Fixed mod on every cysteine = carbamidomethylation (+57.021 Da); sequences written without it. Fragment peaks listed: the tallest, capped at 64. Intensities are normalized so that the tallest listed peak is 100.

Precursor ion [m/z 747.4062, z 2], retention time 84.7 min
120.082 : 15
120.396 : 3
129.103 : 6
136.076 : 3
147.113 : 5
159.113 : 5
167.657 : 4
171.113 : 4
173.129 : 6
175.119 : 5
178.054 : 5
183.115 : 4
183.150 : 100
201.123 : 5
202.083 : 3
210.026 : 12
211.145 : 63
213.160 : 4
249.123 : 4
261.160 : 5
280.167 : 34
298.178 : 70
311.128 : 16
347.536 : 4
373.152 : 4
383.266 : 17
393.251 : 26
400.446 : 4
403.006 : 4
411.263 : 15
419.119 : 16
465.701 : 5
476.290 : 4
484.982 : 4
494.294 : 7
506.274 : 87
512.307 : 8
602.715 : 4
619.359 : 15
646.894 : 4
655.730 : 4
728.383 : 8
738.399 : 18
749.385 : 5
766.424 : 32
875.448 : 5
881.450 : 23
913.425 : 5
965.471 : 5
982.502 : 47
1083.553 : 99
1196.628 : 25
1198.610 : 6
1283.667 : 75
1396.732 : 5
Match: PLSITTDFIPSFR 0.99
Molecular formula: C70H108N16O20
Error: +3.5 ppm
Share of listed intensity explained: 85%
Cleavages seen: 10 of 12
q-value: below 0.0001
Species: Homo sapiens
Cleavage: one end was not made by the enzyme
Stretches of unproven order: P10-F12
Peak identities: 183.150 is a2 | 1083.553 is y9 | 506.274 is y4 | 1283.667 is y11 | 298.178 is b3 | 211.145 is b2 | 982.502 is y8 | 280.167 is b3-H2O | 766.424 is y6 | 393.251 is b4-H2O | 1196.628 is y10 | 881.450 is y7 | 738.399 is p-H2O++ | 383.266 is a4 | 120.082 is immonium F | 619.359 is y5 | 411.263 is b4 | 512.307 is b5 | 728.383 is b7 | 494.294 is b5-H2O | 173.129 is internal LS-CO | 875.448 is b8 | 175.119 is y1 | 261.160 is internal FI | 1396.732 is y12 | 965.471 is y8-NH3 | 201.123 is internal LS | 183.115 is internal LS-H2O

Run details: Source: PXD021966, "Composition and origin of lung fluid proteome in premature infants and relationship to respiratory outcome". Origin (species): Homo sapiens. Sample details: material: tracheal aspirate; clinical group: intubated premature infant with lung injury. Cleaved with trypsin. Mass spectrometer: Q Exactive. Fragmentation method: HCD.